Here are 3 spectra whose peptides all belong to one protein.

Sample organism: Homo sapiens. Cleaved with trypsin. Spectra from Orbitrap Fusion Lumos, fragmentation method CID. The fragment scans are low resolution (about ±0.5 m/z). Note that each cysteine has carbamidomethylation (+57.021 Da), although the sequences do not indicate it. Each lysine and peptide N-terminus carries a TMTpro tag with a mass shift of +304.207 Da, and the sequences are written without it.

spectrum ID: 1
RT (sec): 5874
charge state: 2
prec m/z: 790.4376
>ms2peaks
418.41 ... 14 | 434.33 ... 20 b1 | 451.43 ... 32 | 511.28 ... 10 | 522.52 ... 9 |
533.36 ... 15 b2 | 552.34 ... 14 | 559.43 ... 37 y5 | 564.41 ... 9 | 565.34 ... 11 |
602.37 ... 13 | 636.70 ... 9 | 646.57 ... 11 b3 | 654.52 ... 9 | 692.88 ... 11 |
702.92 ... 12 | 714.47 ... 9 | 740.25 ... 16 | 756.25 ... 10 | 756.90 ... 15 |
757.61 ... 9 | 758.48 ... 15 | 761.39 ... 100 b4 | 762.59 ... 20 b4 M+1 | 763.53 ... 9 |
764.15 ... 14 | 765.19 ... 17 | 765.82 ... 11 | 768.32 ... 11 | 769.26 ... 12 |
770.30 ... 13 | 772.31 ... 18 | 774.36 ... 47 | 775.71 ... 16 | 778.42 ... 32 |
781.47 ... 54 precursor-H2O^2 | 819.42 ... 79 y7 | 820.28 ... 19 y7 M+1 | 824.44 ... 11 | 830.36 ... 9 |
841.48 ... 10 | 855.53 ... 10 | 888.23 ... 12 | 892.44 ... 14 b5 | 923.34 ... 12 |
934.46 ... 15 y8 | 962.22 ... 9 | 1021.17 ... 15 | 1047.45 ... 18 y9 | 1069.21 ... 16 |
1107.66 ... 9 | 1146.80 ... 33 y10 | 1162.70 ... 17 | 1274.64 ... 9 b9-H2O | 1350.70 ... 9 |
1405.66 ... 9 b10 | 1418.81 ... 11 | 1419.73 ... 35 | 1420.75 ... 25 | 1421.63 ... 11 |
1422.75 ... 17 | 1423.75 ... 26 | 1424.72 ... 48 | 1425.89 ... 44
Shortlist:
- EVIDMELSALR (secure, 99%)

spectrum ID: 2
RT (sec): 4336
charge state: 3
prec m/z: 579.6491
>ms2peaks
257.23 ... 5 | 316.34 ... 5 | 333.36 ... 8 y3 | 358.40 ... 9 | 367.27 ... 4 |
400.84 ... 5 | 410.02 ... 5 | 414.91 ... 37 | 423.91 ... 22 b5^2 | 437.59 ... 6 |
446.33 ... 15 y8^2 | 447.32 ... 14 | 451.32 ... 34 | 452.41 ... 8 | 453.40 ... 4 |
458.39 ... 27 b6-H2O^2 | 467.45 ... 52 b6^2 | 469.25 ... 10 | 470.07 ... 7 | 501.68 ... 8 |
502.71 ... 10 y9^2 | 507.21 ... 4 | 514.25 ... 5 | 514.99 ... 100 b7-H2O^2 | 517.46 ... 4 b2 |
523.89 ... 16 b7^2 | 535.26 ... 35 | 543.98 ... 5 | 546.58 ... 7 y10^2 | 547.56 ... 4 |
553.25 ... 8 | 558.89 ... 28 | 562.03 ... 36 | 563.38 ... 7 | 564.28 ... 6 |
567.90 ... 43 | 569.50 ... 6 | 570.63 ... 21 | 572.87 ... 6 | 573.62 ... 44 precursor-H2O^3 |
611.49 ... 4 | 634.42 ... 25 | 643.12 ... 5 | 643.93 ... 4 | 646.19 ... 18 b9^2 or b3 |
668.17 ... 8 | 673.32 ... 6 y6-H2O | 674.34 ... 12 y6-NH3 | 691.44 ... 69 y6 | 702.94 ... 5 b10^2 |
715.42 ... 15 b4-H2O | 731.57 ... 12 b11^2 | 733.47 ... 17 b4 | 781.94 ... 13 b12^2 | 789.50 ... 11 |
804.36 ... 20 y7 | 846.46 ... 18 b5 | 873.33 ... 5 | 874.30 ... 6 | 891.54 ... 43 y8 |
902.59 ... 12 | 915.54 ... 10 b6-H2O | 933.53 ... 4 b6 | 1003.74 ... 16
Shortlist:
- LVESISLDENGTR (secure, 99%)

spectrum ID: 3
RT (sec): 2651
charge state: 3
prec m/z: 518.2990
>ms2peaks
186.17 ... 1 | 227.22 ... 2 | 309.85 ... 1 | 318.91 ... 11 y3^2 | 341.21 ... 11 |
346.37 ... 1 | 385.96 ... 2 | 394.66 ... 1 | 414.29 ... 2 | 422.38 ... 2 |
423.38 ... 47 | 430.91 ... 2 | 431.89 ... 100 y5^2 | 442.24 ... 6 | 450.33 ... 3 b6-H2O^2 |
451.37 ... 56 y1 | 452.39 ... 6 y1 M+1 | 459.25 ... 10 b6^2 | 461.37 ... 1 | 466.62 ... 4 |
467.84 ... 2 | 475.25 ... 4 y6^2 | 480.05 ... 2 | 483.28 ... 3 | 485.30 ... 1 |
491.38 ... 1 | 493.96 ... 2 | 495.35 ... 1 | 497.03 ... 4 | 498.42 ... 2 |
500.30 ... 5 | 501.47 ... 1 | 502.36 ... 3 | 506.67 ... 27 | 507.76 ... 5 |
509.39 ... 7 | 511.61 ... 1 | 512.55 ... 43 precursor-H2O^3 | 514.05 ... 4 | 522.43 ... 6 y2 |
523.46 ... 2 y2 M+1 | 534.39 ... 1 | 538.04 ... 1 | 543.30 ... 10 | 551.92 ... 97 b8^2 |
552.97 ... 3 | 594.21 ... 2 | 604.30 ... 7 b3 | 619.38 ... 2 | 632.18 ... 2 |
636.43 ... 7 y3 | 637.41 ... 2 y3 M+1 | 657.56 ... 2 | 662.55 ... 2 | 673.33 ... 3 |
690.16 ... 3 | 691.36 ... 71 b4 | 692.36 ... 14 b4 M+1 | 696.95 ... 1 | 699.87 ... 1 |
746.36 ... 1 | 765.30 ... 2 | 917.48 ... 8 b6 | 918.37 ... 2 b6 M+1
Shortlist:
- ADLSPENAK (secure, 99%)

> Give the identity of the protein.
E3 ubiquitin-protein ligase RNF213 (RNF213, Q63HN8).